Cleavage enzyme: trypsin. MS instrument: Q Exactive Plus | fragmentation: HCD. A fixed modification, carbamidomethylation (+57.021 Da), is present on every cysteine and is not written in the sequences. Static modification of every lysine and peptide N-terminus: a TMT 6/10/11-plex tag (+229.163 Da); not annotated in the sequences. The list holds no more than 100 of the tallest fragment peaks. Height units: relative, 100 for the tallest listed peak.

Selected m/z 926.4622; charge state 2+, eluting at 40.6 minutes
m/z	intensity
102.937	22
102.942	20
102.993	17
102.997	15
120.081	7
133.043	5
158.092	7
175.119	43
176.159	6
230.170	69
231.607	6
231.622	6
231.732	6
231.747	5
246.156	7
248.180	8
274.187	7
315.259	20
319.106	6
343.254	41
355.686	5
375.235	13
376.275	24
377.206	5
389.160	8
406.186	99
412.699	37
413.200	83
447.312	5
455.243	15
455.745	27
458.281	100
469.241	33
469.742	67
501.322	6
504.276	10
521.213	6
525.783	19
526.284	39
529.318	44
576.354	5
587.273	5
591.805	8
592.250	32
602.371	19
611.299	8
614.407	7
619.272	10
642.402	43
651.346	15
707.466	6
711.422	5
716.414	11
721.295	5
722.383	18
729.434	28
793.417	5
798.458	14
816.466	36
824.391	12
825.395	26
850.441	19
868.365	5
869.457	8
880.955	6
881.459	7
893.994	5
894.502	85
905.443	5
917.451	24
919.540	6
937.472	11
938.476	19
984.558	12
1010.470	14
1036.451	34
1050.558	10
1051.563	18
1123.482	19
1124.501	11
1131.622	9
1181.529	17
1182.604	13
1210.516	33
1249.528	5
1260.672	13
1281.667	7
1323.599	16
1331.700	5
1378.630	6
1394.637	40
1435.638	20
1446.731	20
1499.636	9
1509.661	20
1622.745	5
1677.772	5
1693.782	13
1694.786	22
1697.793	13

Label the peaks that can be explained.
ion	m/z
y1	175.119
y2	246.156
y3	406.186
y4	521.213
y5	592.250
y6	721.295
y7	868.365
y9	1036.451
y10	1123.482
y11	1210.516
y12	1323.599
y13	1394.637
y14	1509.661
b1	343.254
b2	458.281
b3	529.318
b4	642.402
b5	729.434
b6	816.466
b8	984.558
b9	1131.622
b10	1260.672
b11	1331.700
b12	1446.731
y1-NH3	158.092
y3-NH3	389.160
b5-H2O	711.422
b6-H2O	798.458
a1	315.259
a3	501.322
a4	614.407
parent-H2O^2	917.451
imm(F)	120.081
imm(C(cam))	133.043
intact tag	230.170

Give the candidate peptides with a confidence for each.
LDALSSPAFEADCAR (prob. 99%)
Probable second peptide in the scan: EHDVDILMVGGGM[+15.9949]GNCGAAFETVR, charge 3, m/z 927.44; its peaks: y2 274.187, y3 375.235, y4 504.276, b3 611.299, y5 651.346, y6 722.383, y7 793.417, b5 825.395, y8 850.441, b6 938.476, y9 1010.470, b7 1051.563, y11 1181.529, b8 1182.604, b9 1281.667, y15 1499.636